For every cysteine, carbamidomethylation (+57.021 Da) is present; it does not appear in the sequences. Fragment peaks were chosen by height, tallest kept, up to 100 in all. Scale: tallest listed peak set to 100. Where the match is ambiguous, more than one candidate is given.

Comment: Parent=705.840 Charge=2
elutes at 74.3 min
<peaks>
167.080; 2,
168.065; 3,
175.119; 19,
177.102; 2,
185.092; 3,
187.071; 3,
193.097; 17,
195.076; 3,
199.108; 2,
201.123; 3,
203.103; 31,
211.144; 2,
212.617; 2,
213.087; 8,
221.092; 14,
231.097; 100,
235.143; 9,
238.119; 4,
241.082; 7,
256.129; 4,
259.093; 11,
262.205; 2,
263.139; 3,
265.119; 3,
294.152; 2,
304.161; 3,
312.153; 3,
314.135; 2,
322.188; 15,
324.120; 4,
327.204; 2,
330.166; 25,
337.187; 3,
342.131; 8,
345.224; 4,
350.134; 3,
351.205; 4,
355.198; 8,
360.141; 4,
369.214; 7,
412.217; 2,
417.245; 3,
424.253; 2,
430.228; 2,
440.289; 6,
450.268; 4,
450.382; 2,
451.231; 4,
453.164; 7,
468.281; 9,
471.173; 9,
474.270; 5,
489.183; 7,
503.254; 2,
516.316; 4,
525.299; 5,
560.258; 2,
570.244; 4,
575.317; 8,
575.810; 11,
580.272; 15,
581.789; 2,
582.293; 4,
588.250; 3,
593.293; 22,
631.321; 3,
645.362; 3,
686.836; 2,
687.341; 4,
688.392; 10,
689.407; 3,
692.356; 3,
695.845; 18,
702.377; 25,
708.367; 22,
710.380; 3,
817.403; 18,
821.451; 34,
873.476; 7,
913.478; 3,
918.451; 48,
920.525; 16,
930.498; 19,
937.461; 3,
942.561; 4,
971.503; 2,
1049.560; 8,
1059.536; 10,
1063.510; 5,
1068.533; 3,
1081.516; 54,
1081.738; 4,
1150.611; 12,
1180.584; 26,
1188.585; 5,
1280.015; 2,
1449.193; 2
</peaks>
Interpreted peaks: y1+ (175.119); y2+ (304.161); y3+ (417.245); y4+ (516.316); y5+ (645.362); y6+ (702.377); y7+ (817.403); y8+ (918.451); y9+ (1081.516); y10+ (1180.584); b2+ (231.097); b3+ (330.166); y9-H2O+ (1063.510); y10-H2O++ (581.789); b2-H2O+ (213.087); b3-H2O+ (312.153); a2+ (203.103); internal-GE (187.071); internal-VY-CO (235.143); internal-VY (263.139); internal-YT (265.119)
Peptide call: TEVYTDGEVIER
Probability correct: 0.99
Elemental formula: C60H95N15O24
Backbone bonds with an ion: 10 of 11
Species: Aquifex aeolicus
Observed mass: 1409.665 Da
Residues whose order the peaks leave open: T1-E2
Probably co-isolated: EETEVLKEEFR (2+, m/z 704.85): b2+ (259.093); y2+ (322.188); b3+ (360.141); y3+ (451.231); b4+ (489.183); y4+ (580.272); b5+ (588.250); y5+ (708.367); y6+ (821.451); y7+ (920.525); y8+ (1049.560); y9+ (1150.611)

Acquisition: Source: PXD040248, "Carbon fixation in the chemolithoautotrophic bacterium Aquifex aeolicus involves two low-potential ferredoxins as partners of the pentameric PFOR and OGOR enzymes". Sample source (organism): Aquifex aeolicus. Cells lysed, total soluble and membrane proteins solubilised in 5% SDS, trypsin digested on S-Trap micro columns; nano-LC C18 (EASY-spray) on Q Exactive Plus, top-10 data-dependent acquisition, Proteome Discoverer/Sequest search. The sample: strain: VF5; material: cells; medium: SME mineral medium with thiosulfate under H2/CO2; time: late exponential phase; extract: total protein extract (5% SDS), S-Trap digestion. The digest was prepared with trypsin. Precursor fragmentation: HCD.